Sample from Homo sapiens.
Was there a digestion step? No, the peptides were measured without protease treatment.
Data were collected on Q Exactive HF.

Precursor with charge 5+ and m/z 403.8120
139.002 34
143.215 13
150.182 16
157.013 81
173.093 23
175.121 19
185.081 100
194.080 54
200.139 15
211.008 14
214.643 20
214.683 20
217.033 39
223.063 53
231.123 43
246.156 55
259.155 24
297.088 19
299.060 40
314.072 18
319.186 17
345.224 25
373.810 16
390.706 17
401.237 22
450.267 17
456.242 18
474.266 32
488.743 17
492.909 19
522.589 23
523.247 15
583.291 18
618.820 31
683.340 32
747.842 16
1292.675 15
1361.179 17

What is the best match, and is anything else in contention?
AKHIAEEADRKYEEVAR (prob. 99%)

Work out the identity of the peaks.
y2 246.156; y4 474.266; y11(2+) 683.340; y10(2+) 618.820; y3 345.224; y13(3+) 522.589; y1 175.121; b3-H2O 319.186; b2 200.139

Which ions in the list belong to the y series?
y1, y2, y3, y4, y10, y11 and y13.

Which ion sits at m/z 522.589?
The ion observed at m/z 522.589 is y13(3+). It represents the last 13 residues (AEEADRKYEEVAR), charge 3+.